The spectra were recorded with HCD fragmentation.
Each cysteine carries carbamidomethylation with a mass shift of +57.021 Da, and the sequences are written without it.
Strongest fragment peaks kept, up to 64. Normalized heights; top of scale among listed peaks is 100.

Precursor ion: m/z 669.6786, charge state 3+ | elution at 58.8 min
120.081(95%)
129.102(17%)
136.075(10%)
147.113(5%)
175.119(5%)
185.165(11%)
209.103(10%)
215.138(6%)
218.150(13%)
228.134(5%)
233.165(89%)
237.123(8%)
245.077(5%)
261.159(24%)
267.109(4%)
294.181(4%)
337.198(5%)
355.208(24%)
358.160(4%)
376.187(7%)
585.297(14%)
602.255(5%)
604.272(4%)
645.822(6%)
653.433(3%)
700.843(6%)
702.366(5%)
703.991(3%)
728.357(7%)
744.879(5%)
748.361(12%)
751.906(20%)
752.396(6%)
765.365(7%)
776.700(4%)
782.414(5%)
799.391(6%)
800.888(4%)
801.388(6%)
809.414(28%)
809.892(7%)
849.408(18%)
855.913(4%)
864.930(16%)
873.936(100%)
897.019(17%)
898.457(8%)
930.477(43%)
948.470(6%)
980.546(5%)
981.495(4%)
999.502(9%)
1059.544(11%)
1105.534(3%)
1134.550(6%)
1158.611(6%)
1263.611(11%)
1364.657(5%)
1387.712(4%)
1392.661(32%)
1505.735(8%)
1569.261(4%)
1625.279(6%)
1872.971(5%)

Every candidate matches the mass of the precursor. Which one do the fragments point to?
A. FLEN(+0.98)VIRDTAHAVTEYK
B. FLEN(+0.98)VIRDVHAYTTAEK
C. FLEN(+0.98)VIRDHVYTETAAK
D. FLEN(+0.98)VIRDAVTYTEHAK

Candidate D, FLEN(+0.98)VIRDAVTYTEHAK. Looking at matched b and y ions, we get 9 for A, 9 for B, 12 for C and 17 for D.

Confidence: 0.99
Fragment ions:
m/z 873.936: y15(2+)
m/z 120.081: immonium F
m/z 233.165: a2
m/z 930.477: y16(2+)
m/z 809.414: y14(2+)
m/z 355.208: y3
m/z 261.159: b2
m/z 751.906: y13(2+)
m/z 849.408: y7
m/z 129.102: y1-18
m/z 864.930: y15-18(2+)
m/z 585.297: y5
m/z 218.150: y2
m/z 748.361: y6
m/z 1059.544: b9
m/z 209.103: int HA
m/z 136.075: immonium Y
m/z 645.822: y11(2+)
m/z 948.470: y8
m/z 1134.550: y10
m/z 1158.611: b10
m/z 245.077: int EN(+0.98)
m/z 702.366: y12(2+)
m/z 337.198: y3-18
m/z 147.113: y1
m/z 358.160: int LEN(+0.98)
m/z 267.109: int EH